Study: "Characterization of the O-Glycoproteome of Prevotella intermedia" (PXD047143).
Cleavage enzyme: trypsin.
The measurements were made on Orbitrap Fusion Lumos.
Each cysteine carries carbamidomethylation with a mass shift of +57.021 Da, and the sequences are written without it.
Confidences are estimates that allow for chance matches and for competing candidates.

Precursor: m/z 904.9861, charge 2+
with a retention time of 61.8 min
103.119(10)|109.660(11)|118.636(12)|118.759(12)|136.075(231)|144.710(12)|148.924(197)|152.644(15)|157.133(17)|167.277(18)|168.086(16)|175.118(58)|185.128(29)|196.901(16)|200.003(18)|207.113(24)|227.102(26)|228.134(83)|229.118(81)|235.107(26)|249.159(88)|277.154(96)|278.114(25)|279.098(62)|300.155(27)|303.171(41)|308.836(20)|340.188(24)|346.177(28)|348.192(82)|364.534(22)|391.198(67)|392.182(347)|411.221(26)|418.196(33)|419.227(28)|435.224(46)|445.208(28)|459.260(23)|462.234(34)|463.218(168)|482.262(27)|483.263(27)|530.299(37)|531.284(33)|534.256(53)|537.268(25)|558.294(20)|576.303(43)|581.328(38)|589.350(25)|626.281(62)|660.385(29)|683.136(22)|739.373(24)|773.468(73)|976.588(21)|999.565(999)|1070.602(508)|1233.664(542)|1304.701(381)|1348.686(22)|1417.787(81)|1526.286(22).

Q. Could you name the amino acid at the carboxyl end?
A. It is arginine (R).

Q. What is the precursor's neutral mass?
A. 1807.958 Da, from (m/z − 1.00728) × 2.

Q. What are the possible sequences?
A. IN(+0.98)YLAYAPEIAAVMLR
How sure: secure
Other possibilities: n/a

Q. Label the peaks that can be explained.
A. {"y9": 999.565, "y11": 1233.664, "y10": 1070.602, "y12": 1304.701, "b3": 392.182, "Imm-Y": 136.075, "internal N(+0.98)YLA": 463.218, "internal YL": 277.154, "internal YL-CO": 249.159, "internal YLA": 348.192, "y13": 1417.787, "b2": 229.118, "y7": 773.468, "internal N(+0.98)Y": 279.098, "y1": 175.118, "b5": 576.303, "internal PEIAAV": 581.328, "y6": 660.385, "internal LA": 185.128, "internal LAYA": 419.227, "internal PEIAA": 482.262, "internal AY": 235.107, "internal PE": 227.102, "internal APEI": 411.221, "y5": 589.350, "internal AY-CO": 207.113, "internal PEI": 340.188, "b5-H2O": 558.294, "internal LA-CO": 157.133}